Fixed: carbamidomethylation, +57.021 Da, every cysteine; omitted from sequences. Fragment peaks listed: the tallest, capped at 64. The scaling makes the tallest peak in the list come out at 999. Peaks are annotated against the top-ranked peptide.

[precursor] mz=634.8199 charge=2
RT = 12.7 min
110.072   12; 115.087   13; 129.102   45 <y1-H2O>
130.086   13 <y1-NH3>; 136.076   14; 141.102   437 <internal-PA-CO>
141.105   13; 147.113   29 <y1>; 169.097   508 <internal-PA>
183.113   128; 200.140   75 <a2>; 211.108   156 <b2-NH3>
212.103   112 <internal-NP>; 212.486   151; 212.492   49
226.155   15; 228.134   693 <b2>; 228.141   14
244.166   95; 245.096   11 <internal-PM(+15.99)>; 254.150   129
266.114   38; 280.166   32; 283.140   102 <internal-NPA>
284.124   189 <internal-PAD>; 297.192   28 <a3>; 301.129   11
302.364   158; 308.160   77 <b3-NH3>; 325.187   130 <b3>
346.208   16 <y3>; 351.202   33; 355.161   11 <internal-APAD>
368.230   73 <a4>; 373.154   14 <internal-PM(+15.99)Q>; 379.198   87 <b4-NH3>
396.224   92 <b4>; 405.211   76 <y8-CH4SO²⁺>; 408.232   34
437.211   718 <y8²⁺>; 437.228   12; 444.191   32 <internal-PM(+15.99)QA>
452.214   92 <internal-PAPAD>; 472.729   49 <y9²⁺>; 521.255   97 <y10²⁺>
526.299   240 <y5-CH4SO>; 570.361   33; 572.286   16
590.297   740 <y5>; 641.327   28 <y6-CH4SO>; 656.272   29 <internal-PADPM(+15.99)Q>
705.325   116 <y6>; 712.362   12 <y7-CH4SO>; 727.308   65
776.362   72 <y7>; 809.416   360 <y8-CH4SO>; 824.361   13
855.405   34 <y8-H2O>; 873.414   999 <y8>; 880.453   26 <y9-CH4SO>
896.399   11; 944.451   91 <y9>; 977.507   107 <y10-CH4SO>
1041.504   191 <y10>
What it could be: {"LNPAPADPM(+15.99)QAK": "high"}
Mods: oxidation on M9; Matched intensity: 87%; Taxon: Legionella pneumophila

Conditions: Organism: Legionella pneumophila. The protease used was trypsin. MS/MS on Q Exactive, fragmentation by HCD.